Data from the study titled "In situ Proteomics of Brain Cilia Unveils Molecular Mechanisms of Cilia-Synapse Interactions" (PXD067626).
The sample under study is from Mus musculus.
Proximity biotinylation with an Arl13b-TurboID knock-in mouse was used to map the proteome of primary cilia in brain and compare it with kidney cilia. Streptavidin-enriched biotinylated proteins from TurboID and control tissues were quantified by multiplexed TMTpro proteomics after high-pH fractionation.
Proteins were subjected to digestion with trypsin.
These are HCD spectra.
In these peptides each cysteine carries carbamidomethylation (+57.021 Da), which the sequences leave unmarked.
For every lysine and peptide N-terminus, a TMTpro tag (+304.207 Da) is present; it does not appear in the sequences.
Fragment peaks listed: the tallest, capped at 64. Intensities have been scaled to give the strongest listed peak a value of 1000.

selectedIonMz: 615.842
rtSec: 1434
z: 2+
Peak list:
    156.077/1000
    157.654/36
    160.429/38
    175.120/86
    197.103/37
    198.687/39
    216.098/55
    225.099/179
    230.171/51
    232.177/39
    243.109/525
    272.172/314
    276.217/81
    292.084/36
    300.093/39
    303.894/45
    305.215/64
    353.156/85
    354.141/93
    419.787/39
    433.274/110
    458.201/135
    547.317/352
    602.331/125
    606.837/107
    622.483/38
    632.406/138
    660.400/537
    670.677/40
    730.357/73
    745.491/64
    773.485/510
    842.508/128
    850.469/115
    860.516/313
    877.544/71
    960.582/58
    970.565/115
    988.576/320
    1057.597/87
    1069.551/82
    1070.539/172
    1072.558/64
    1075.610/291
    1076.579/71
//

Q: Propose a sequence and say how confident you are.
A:
* QNLLSQSH (very high)

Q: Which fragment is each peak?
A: 156.077 is y1, 243.109 is y2, 458.201 is y4, 433.274 is b1, 547.317 is b2, 660.400 is b3, 773.485 is b4, 860.516 is b5, 988.576 is b6, 1075.610 is b7, 225.099 is y2-H2O, 353.156 is y3-H2O, 354.141 is y3-NH3, 842.508 is b5-H2O, 970.565 is b6-H2O, 1057.597 is b7-H2O, 632.406 is a3, 745.491 is a4, 960.582 is a6, 606.837 is precursor-H2O++, 216.098 is SQ internal, 305.215 is whole tag